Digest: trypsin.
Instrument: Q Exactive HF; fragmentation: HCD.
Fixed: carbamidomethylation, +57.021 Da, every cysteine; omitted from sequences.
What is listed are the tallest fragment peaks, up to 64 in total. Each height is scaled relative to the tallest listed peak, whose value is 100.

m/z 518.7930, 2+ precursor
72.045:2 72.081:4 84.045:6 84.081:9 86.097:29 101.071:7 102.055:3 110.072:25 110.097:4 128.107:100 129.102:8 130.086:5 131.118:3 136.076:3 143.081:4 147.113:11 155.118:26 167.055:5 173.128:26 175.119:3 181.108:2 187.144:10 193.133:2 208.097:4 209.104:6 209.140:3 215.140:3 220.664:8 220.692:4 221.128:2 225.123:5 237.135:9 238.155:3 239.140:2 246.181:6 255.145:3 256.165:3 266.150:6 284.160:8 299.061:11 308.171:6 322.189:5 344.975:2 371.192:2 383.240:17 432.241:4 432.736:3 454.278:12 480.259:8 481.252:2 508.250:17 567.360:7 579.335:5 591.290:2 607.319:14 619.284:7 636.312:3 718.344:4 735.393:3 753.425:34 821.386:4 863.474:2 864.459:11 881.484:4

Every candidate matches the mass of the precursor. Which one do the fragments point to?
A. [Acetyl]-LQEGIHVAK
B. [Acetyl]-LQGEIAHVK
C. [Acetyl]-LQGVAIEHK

Result: B, [Acetyl]-LQGEIAHVK.

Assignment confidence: 90%
Assigned peaks: {"72.081": "immonium V", "84.045": "immonium E-H2O", "84.081": "immonium K-NH3", "86.097": "immonium L/I", "101.071": "immonium Q", "102.055": "immonium E", "110.072": "immonium H", "128.107": "a1", "129.102": "y1-H2O", "130.086": "y1-NH3", "147.113": "y1", "181.108": "int AH-CO", "209.104": "int AH", "209.140": "int HV-CO", "237.135": "int HV", "246.181": "y2", "256.165": "a2", "266.150": "b2-H2O", "284.160": "b2", "308.171": "int AHV", "322.189": "int IAH", "371.192": "int GEIA", "383.240": "y3", "432.241": "y8-H2O²⁺", "432.736": "y8-NH3²⁺", "454.278": "y4", "567.360": "y5", "753.425": "y7", "863.474": "y8-H2O", "864.459": "y8-NH3", "881.484": "y8"}